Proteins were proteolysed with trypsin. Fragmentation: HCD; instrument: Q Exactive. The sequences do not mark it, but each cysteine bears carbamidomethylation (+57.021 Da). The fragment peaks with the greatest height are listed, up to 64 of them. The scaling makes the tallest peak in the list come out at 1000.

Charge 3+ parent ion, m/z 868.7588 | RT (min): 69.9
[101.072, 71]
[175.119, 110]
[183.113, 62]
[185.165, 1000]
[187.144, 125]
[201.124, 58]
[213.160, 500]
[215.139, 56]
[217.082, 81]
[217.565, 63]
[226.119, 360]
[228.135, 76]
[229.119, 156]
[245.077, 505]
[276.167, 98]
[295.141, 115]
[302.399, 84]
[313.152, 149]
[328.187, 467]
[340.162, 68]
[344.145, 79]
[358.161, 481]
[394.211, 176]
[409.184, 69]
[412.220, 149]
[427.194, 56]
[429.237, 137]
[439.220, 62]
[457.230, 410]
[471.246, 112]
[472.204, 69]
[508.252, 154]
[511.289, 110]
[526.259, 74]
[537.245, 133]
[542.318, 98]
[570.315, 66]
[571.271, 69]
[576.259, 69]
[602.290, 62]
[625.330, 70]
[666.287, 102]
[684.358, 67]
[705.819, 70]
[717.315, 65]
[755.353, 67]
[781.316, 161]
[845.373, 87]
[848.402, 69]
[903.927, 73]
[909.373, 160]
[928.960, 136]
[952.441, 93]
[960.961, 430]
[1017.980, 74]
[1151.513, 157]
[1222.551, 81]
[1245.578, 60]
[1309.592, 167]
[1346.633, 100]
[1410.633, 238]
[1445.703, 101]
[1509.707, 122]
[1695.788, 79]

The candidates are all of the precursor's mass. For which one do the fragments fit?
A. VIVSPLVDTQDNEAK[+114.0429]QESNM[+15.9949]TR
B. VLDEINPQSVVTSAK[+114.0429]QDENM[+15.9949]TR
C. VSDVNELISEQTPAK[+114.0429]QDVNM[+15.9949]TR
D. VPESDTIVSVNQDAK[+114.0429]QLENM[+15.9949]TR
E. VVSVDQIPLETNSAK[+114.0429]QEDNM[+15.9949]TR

Answer: B

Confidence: 0.99
Peaks accounted for: 175.119 = y1; 276.167 = y2; 537.245 = y4; 666.287 = y5; 781.316 = y6; 909.373 = y7; 1151.513 = y8; 576.259 = y8++; 1222.551 = y9; 1309.592 = y10; 1410.633 = y11; 705.819 = y11++; 1509.707 = y12; 755.353 = y12++; 1695.788 = y14; 848.402 = y14++; 960.961 = y16++; 1017.980 = y17++; 213.160 = b2; 328.187 = b3; 457.230 = b4; 570.315 = b5; 684.358 = b6; 602.290 = y5-CH4SO; 717.315 = y6-CH4SO; 845.373 = y7-CH4SO; 1245.578 = y10-CH4SO; 1346.633 = y11-CH4SO; 1445.703 = y12-CH4SO; 903.927 = y15-NH3++; 928.960 = y16-CH4SO++; 952.441 = y16-NH3++; 439.220 = b4-H2O; 185.165 = a2; 429.237 = a4; 542.318 = a5; 183.113 = internal VT-H2O; 201.124 = internal VT; 217.082 = internal DE-CO; 226.119 = internal PQ; 228.135 = internal IN; 229.119 = internal LD; 245.077 = internal DE; 295.141 = internal PQS-H2O; 313.152 = internal PQS; 340.162 = internal NPQ; 358.161 = internal LDE; 412.220 = internal PQSV; 427.194 = internal NPQS; 471.246 = internal LDEI; 472.204 = internal DEIN; 511.289 = internal PQSVV; 101.072 = Imm-Q